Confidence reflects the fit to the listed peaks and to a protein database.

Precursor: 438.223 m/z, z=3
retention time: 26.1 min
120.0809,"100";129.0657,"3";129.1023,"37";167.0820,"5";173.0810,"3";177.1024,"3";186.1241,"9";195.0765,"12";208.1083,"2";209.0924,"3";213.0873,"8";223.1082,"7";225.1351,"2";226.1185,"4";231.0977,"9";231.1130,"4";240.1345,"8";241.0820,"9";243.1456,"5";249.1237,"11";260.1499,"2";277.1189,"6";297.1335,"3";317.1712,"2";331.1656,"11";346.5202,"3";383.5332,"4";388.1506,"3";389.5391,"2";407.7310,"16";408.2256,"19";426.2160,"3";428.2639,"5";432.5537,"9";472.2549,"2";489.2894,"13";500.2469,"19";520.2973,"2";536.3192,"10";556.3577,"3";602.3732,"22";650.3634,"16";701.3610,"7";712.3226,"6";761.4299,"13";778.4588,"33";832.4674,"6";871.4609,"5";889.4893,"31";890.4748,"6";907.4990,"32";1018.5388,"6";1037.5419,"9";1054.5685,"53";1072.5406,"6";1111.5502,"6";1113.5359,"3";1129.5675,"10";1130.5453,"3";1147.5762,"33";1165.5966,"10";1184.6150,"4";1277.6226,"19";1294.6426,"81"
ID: EEFEKNKGKGF (99%)
Share of listed intensity explained: 56%; Backbone bonds with an ion: 8 of 10; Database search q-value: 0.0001; Taxon: Homo sapiens; Observed mass: 1311.647 Da
Marked peaks: 223.1082 -> y2, 408.2256 -> y4, 536.3192 -> y5, 650.3634 -> y6, 778.4588 -> y7, 907.4990 -> y8, 1054.5685 -> y9, 1147.5762 -> b10, 260.1499 -> y5-NH3^2+, 317.1712 -> y6-NH3^2+, 761.4299 -> y7-NH3, 889.4893 -> y8-H2O, 890.4748 -> y8-NH3, 1037.5419 -> y9-NH3, 1165.5966 -> y10-H2O, 241.0820 -> b2-H2O, 388.1506 -> b3-H2O, 1072.5406 -> b9-H2O, 1129.5675 -> b10-H2O, 1130.5453 -> b10-NH3, 231.0977 -> a2, 186.1241 -> int. KG, 243.1456 -> int. KN, 249.1237 -> int. EF-CO, 277.1189 -> int. EF, 428.2639 -> int. KNKG, 120.0809 -> imm. F

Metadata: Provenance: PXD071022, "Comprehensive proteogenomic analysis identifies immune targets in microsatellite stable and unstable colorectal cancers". The sample was taken from Homo sapiens. Sample details: material: primary tumor tissue (sigmoid colon); clinical group: colon adenocarcinoma; extract: HLA class I peptides (W6/32 immunoprecipitation). The peptides were not produced by a protease digestion step. Data were collected on Orbitrap Ascend.